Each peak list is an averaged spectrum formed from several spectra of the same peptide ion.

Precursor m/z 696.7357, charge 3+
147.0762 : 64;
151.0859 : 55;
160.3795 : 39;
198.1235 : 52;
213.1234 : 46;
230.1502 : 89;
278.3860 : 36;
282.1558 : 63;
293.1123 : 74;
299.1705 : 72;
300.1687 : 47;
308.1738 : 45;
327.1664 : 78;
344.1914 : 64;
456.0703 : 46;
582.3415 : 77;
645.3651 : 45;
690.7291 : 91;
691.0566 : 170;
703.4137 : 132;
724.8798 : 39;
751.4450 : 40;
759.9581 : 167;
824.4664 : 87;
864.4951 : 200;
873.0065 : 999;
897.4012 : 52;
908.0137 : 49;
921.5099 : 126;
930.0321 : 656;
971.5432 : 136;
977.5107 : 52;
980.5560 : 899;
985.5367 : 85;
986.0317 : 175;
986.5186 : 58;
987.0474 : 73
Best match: KTNPEIQSTLRKRLYLQ
Match confidence: fairly confident, 90%
Other contenders: none found
Elemental formula: C92H158N28O27
Monoisotopic mass: 2087.1851 Da
Organism: Homo sapiens
Interpreted peaks: 147.08 y1, 703.41 y11^2+, 759.96 y12^2+, 824.47 y13^2+, 873.01 y14^2+, 582.34 y14^3+, 930.03 y15^2+, 980.56 y16^2+, 230.15 b2, 344.19 b3, 751.45 y12-NH3^2+, 864.50 y14-NH3^2+, 921.51 y15-NH3^2+, 213.12 b2-NH3, 327.17 b3-NH3, 690.73 precursor-H2O^3+, 691.06 precursor-NH3^3+

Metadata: The sample was sourced from Homo sapiens. Fragmentation = HCD.